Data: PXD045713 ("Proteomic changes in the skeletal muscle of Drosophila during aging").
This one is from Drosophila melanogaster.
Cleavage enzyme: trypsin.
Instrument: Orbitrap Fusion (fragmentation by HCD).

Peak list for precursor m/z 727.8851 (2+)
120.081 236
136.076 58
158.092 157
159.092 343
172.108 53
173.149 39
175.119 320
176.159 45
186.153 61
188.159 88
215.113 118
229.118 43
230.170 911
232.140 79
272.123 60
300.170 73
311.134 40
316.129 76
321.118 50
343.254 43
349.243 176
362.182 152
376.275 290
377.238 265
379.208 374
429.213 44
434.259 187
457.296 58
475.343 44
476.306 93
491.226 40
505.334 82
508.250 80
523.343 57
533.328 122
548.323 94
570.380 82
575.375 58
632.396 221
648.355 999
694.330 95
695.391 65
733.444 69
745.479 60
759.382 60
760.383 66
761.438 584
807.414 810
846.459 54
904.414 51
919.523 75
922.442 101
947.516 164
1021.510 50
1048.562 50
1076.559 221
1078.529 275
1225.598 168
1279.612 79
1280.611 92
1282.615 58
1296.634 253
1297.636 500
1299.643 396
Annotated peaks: 175.119: y1 +R; 232.140: y2 +G; 379.208: y3 +F; 508.250: y4 +E; 694.330: y5 +W; 807.414: y6 +L; 922.442: y7 +D; 1021.510: y8 +V; 1078.529: y9 +G; 377.238: b1 +[TMT6plex]-F; 434.259: b2 +G; 533.328: b3 +V; 648.355: b4 +D; 761.438: b5 +L; 947.516: b6 +W; 1076.559: b7 +E; 158.092: y1-NH3; 215.113: y2-NH3; 362.182: y3-NH3; 491.226: y4-NH3; 349.243: a1; 505.334: a3; 733.444: a5; 919.523: a6; 1048.562: a7; 229.118: internal-DL; 272.123: internal-GVD; 300.170: internal-LW; 316.129: internal-WE; 429.213: internal-LWE; 120.081: imm. F; 159.092: imm. W; 230.170: tag ion
Sequence: [TMT6plex]-FGVDLWEFGR
Certainty: almost certain
PTMs: a TMT 6/10/11-plex tag on the N-terminus | Chemical formula: C67[13C]4H100N15[15N]O17 | Monoisotopic mass: 1453.7557 Da | Share of listed intensity explained: 69% | Source protein: Stolid, isoform H (stol, X2J9Z3) | Measured neutral mass: 1453.756 Da | Stretches of unproven order: none